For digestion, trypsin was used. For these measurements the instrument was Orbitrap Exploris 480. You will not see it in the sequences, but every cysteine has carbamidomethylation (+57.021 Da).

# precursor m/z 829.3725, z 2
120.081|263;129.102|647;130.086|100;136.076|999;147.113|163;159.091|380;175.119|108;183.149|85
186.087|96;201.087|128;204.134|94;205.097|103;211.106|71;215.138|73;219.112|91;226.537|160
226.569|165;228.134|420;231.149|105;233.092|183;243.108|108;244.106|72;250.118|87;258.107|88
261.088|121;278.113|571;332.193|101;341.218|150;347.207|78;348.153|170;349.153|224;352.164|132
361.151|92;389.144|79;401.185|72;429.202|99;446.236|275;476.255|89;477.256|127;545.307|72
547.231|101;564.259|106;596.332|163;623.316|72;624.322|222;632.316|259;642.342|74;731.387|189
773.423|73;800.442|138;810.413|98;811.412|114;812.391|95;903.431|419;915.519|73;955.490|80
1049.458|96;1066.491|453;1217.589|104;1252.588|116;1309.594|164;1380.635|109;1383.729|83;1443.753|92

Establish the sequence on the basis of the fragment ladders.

The uncharged mass of the precursor at m/z 829.3725 (2+) is 1656.730 Da.

y series, read from the C-terminus, starting from water plus a proton (19.018):
y1 147.113: +128.095 = K
y2 204.134: +57.021 = G
y3 332.193: +128.059 = Q
y4 446.236: +114.043 = N
y5 632.316: +186.080 = W
y6 731.387: +99.071 = V
y8 903.431: +172.044 = a gap that may be D + G (this step gives no order)
y9 1066.491: +163.060 = Y
y10 1252.588: +186.097 = W
y11 1309.594: +57.006 = G
y12 1380.635: +71.041 = A
Remaining mass between the last y ion and MH+: 277.10 = a gap that may be N + Y (this step gives no order)

Start at 1.007 (a proton) and follow the b series from the N-terminus:
b2 278.113: +277.106 = a gap that may be N + Y (this step gives no order)
b3 349.153: +71.040 = A

These steps get as far as {277.106}AGWY{172.044}VWNQGK, leaving the gaps open.

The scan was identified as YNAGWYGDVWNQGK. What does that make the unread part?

277.106 Da is YN, whose residues add up to 277.106.
172.044 Da is GD, whose residues add up to 172.048.
Total: 1656.732 Da calculated, 1656.730 Da from the precursor.

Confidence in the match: 99%
Explained peaks: y(1) (147.113), y(2) (204.134), y(3) (332.193), y(4) (446.236), y(5) (632.316), y(6) (731.387), y(8) (903.431), y(9) (1066.491), y(10) (1252.588), y(11) (1309.594), y(12) (1380.635), b(2) (278.113), b(3) (349.153), y(1)-H2O (129.102), y(1)-NH3 (130.086), y(9)-NH3 (1049.458), b(2)-NH3 (261.088), b(4)-NH3 (389.144), a(2) (250.118), internal-NA (186.087), internal-NQ (243.108), internal-GW (244.106), internal-DVW (401.185), Imm-Y (136.076), Imm-W (159.091)